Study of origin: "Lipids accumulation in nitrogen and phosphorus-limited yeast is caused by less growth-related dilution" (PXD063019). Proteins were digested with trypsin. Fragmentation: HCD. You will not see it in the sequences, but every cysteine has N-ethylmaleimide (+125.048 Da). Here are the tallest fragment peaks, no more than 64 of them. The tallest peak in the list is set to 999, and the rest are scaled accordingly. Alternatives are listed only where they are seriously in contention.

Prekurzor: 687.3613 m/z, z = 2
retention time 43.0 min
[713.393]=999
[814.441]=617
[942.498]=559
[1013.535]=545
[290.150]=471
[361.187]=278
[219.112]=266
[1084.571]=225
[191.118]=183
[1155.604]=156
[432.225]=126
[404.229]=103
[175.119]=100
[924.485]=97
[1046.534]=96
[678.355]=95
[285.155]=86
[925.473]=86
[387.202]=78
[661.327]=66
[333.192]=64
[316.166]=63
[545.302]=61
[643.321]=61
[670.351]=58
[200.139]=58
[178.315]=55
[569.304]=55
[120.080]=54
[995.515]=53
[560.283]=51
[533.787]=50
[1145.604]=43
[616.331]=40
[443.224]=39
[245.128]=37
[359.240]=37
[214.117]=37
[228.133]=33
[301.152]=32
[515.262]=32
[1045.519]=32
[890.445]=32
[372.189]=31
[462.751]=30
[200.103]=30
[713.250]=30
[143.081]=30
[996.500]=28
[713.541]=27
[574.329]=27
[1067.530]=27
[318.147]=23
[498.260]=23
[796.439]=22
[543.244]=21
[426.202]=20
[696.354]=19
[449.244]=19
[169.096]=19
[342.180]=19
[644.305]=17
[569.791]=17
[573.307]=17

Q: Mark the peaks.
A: y1 +R at 175.12, y3 +AI at 359.24, y5 +GE at 545.30, y7 +PA at 713.39, y8 +T at 814.44, y9 +Q at 942.50, y10 +A at 1013.54, y11 +A at 1084.57, y12 +A at 1155.60, b2 +AF at 219.11, b3 +A at 290.15, b4 +A at 361.19, b5 +A at 432.23, b6 +Q at 560.28, b7 +T at 661.33, y9-H2O at 924.49, y9-NH3 at 925.47, y9-H2O^2 at 462.75, y10-NH3 at 996.50, y11-H2O^2 at 533.79, y12-H2O^2 at 569.30, y12-NH3^2 at 569.79, b7-H2O at 643.32, b7-NH3 at 644.31, a2 at 191.12, a4 at 333.19, a5 at 404.23, parent-H2O^2 at 678.36, int(AA) at 143.08, int(PA) at 169.10, int(AQ) at 200.10, int(AAA) at 214.12, int(AQT) at 301.15, int(AAQT) at 372.19, F immonium at 120.08

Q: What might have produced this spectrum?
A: AFAAAQTPAGEAIR, probability 0.99

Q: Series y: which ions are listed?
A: y1, y3, y5, y7, y8, y9, y10, y11 and y12.

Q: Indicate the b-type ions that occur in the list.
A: b2, b3, b4, b5, b6 and b7.